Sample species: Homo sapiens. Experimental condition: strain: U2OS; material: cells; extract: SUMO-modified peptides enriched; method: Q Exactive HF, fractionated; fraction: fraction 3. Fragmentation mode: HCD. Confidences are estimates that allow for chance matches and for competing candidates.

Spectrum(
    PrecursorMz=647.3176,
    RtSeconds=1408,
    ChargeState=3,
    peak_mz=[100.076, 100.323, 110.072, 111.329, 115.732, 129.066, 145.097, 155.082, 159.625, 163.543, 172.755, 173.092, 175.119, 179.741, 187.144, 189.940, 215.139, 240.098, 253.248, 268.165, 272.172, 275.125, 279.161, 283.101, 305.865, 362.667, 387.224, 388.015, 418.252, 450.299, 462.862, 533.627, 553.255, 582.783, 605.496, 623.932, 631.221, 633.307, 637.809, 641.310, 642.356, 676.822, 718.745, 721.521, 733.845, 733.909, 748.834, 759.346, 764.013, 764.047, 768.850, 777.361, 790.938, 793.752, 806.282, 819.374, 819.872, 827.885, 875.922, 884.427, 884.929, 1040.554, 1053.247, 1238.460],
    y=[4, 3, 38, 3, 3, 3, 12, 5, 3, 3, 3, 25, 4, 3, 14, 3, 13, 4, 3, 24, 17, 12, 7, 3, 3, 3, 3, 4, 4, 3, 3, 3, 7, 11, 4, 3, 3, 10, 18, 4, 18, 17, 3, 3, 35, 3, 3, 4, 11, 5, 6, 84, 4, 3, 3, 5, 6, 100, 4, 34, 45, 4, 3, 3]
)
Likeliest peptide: ATLTSNSTTGTSIGDDSRR (confident, 99%)
Chemical formula: C75H130N26O34; Intensity explained: 67%; Bonds covered: 9 of 18; Measured neutral mass: 1938.931 Da; Order not shown by the fragments: A1-T2, T9-D16, S17-R18
Peaks accounted for: 145.097: a2; 155.082: b2-H2O; 173.092: b2; 175.119: y1; 187.144: internal-TL-CO; 215.139: internal-TL; 268.165: b3-H2O; 387.224: b4; 418.252: y3; 582.783: y11^2; 633.307: y12^2; 641.310: prec-H2O^3; 676.822: y13^2; 733.845: y14^2; 759.346: b8-NH3; 768.850: y15-NH3^2; 777.361: y15^2; 819.374: y16-NH3^2; 819.872: y16-NH3^2 13C; 827.885: y16^2; 875.922: y17-NH3^2; 884.427: y17^2; 884.929: y17^2 13C